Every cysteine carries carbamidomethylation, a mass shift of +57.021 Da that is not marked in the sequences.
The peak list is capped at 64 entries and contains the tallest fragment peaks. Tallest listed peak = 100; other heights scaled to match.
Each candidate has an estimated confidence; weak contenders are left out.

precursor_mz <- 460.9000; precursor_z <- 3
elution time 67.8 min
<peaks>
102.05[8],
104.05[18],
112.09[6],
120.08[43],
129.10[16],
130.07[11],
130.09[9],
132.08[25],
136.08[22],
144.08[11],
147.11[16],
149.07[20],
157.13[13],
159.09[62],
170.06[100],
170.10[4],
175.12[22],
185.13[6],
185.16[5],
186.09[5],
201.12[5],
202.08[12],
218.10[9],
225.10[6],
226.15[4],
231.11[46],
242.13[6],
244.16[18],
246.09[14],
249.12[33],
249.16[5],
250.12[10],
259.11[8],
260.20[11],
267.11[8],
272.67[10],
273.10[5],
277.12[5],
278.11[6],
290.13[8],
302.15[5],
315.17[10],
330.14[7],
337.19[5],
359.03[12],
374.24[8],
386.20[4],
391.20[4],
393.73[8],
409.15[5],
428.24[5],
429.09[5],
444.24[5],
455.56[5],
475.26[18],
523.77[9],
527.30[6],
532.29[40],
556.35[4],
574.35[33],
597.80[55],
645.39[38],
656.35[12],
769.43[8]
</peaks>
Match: WMNYLEVNRR [confident]
Molecular formula: C61H93N19O16S | Precursor mass error: +1.0 ppm | Explained intensity: 34% | Bond coverage: 7 of 9 | Protein: Long-chain-fatty-acid--CoA ligase 4 (ACSL4, O60488) | Protein's organism: Homo sapiens | Neutral mass: 1379.678 Da
Marked peaks:
<peaks>
102.05[8] = immonium E,
104.05[18] = immonium M,
112.09[6] = immonium R-NH3,
120.08[43] = none,
129.10[16] = none,
130.07[11] = none,
130.09[9] = none,
132.08[25] = none,
136.08[22] = immonium Y,
144.08[11] = none,
147.11[16] = none,
149.07[20] = none,
157.13[13] = none,
159.09[62] = immonium W,
170.06[100] = none,
170.10[4] = none,
175.12[22] = y1,
185.13[6] = none,
185.16[5] = none,
186.09[5] = none,
201.12[5] = none,
202.08[12] = none,
218.10[9] = none,
225.10[6] = none,
226.15[4] = none,
231.11[46] = none,
242.13[6] = none,
244.16[18] = none,
246.09[14] = none,
249.12[33] = none,
249.16[5] = none,
250.12[10] = none,
259.11[8] = none,
260.20[11] = none,
267.11[8] = none,
272.67[10] = y4++,
273.10[5] = none,
277.12[5] = none,
278.11[6] = none,
290.13[8] = a2,
302.15[5] = none,
315.17[10] = none,
330.14[7] = none,
337.19[5] = y5++,
359.03[12] = none,
374.24[8] = none,
386.20[4] = none,
391.20[4] = internal NYL,
393.73[8] = y6++,
409.15[5] = internal MNY,
428.24[5] = y3-NH3,
429.09[5] = none,
444.24[5] = none,
455.56[5] = none,
475.26[18] = y7++,
523.77[9] = y8-NH3++,
527.30[6] = y4-NH3,
532.29[40] = y8++,
556.35[4] = none,
574.35[33] = none,
597.80[55] = y9++,
645.39[38] = none,
656.35[12] = y5-NH3,
769.43[8] = y6-NH3
</peaks>

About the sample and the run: Sample origin: Homo sapiens. Sample conditions: material: cultured cells; fraction: HILIC fraction 9. Enzyme used for proteolysis: trypsin. The fragmentation method was HCD.